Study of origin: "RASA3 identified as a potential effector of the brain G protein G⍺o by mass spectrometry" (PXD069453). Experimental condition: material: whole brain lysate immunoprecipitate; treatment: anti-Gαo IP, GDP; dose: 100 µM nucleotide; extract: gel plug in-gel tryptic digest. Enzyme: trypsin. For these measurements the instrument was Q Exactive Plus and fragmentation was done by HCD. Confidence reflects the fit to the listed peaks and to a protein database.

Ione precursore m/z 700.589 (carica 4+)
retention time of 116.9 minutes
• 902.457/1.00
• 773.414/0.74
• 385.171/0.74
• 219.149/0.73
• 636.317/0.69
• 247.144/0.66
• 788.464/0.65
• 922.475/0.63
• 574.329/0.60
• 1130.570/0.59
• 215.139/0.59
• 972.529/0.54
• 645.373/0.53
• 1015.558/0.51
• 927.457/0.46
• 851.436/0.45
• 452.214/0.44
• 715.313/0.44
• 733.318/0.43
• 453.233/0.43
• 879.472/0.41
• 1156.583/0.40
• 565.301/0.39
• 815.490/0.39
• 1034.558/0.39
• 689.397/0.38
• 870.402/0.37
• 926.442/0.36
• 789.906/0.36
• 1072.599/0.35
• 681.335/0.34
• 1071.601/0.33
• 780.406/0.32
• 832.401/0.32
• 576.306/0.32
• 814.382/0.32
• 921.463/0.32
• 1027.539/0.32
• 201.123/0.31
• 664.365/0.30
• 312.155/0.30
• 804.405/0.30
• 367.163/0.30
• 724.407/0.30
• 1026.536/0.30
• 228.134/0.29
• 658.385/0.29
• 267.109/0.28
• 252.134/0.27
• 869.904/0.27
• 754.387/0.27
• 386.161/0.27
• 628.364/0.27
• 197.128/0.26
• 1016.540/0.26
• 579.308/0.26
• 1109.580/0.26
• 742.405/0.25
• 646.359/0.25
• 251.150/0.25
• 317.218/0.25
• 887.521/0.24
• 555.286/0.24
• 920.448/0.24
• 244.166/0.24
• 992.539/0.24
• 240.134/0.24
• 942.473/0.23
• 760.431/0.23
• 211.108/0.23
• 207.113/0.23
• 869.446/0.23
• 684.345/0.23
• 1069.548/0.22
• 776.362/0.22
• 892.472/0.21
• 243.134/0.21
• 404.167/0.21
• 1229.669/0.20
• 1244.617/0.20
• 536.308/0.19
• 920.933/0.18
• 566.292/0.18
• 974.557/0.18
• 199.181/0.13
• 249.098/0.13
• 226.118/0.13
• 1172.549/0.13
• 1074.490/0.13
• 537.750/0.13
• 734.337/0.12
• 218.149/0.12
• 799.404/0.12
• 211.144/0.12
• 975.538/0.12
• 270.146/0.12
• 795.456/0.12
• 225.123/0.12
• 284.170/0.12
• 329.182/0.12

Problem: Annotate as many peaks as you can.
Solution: {"452.214": "y4", "565.301": "y5", "664.365": "y6", "921.463": "y8", "1034.558": "y9", "646.359": "y11^2+", "754.387": "y13^2+", "789.906": "y14^2+", "920.448": "y16^2+", "799.404": "y21^3+", "267.109": "b2", "404.167": "b3", "733.318": "b6", "367.163": "b6^2+", "832.401": "b7", "1074.490": "b9", "537.750": "b9^2+", "1016.540": "y9-H2O", "249.098": "b2-H2O", "386.161": "b3-H2O", "715.313": "b6-H2O", "814.382": "b7-H2O", "804.405": "a7"}

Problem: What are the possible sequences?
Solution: EHHLSEVQNM(+15.99)ASEEKLEQVLSSMK, probability 99%

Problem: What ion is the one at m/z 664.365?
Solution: You are looking at y6 at m/z 664.365, which corresponds to the last 6 residues (VLSSMK), charge 1+.

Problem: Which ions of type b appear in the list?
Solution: b2, b3, b6, b7 and b9.

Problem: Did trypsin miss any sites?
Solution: 1 left uncut: after K15.

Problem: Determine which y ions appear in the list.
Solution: y4, y5, y6, y8, y9, y11, y13, y14, y16 and y21.